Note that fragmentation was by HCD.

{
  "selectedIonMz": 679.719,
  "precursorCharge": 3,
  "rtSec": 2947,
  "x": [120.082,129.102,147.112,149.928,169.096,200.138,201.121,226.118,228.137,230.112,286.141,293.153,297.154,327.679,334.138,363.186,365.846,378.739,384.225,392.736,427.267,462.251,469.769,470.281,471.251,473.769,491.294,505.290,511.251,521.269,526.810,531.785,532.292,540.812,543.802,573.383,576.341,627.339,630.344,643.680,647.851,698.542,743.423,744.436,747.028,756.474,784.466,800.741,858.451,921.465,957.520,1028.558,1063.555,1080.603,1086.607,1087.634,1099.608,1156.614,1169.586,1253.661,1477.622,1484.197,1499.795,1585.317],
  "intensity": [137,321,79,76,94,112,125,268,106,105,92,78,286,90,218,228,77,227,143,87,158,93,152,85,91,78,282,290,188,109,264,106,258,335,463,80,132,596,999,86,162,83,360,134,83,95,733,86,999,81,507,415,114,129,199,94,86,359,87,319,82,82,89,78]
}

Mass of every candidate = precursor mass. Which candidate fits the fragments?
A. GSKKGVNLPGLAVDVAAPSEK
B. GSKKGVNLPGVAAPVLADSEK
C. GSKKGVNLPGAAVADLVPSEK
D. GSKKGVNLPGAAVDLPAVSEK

Choice D, GSKKGVNLPGAAVDLPAVSEK. The b and y ion matches total 9 for A, 10 for B, 15 for C and 19 for D.

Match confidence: almost certain
Ions assigned: 129.102 -> y1-H2O, 147.112 -> y1, 169.096 -> int(PA), 226.118 -> int(PGA), 297.154 -> int(PGAA), 327.679 -> b7-NH3++, 363.186 -> y3, 384.225 -> b4-NH3, 392.736 -> b8++, 462.251 -> y4, 469.769 -> b10++, 505.290 -> b11++, 511.251 -> int(PGAAVD), 532.292 -> b12-NH3++, 540.812 -> b12++, 627.339 -> y13++, 630.344 -> y6, 647.851 -> b14++, 743.423 -> y7, 756.474 -> a8, 784.466 -> b8, 858.451 -> y8, 957.520 -> y9, 1028.558 -> y10, 1080.603 -> b12, 1099.608 -> y11, 1156.614 -> y12, 1253.661 -> y13